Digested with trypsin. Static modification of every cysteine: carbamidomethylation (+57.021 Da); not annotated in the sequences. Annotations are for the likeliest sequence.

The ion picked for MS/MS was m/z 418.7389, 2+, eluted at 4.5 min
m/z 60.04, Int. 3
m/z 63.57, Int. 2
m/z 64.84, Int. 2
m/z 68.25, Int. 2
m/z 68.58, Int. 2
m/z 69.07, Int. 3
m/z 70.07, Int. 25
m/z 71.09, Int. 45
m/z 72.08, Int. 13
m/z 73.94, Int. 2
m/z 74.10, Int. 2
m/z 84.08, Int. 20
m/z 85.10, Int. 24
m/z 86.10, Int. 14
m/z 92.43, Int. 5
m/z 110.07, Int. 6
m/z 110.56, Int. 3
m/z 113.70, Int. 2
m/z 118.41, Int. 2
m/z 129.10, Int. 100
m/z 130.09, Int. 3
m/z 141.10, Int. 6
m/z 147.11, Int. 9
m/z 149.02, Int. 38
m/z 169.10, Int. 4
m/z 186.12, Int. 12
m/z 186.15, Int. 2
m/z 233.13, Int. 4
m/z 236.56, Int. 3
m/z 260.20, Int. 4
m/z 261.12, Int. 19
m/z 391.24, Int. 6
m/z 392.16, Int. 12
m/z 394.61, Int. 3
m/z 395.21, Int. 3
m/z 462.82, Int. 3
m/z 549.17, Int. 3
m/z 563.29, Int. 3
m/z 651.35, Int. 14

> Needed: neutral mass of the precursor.
835.463 Da, obtained as 2 × (m/z − 1.00728).

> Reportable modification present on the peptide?
Nope.

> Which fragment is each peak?
70.07 is Imm-P; 84.08 is Imm-K-NH3; 86.10 is Imm-L/I; 129.10 is y1-H2O; 130.09 is y1-NH3; 147.11 is y1; 169.10 is b2-NH3; 186.12 is b2; 260.20 is y2; 391.24 is y3; 392.16 is internal PYM; 651.35 is y5

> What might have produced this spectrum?
GKPYMLK [probable, 90%]

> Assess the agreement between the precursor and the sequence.
That is an error of +0.8 ppm, since the calculated m/z is 418.7386.